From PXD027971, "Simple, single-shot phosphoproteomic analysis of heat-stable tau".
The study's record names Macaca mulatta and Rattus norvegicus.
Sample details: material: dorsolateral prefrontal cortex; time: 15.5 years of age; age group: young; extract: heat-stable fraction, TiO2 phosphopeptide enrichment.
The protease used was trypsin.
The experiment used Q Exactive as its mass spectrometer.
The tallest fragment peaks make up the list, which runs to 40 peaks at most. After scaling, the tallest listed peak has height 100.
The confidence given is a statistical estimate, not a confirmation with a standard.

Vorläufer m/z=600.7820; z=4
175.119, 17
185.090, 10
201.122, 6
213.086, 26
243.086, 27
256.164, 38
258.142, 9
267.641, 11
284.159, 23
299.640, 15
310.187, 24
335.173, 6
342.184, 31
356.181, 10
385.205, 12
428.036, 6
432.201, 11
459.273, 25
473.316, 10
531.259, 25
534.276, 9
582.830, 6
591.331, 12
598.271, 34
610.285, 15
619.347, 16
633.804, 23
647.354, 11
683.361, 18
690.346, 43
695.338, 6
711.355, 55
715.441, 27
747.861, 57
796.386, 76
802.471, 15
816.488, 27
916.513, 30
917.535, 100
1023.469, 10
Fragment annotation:
y3	335.173
y6	610.285
y10	1023.469
y12 2+	633.804
y13 2+	690.346
y14 2+	747.861
y15 2+	796.386
y15 3+	531.259
b3	432.201
b5-H3PO4	598.271
b5-H3PO4 2+	299.640
b6-H3PO4	711.355
b6-H3PO4 2+	356.181
int. PD-CO	185.090
int. LS	201.122
int. PD	213.086
ID: M[+15.9949]QRPS[+79.9663]LPDLSRPNTTSSTGMK (confidence 90%)
PTMs: oxidation on M1 and phosphorylation on S5 | Molecular formula: C94H163N30O37PS2 | Calculated monoisotopic mass: 2399.0974 Da | Precursor error: +0.6 ppm | Protein's organism: Macaca mulatta | Observed mass: 2399.099 Da | Residues the ladder does not order: M1-R3, P4-L6, S10-R11, P12-T15, S16-T18, G19-K21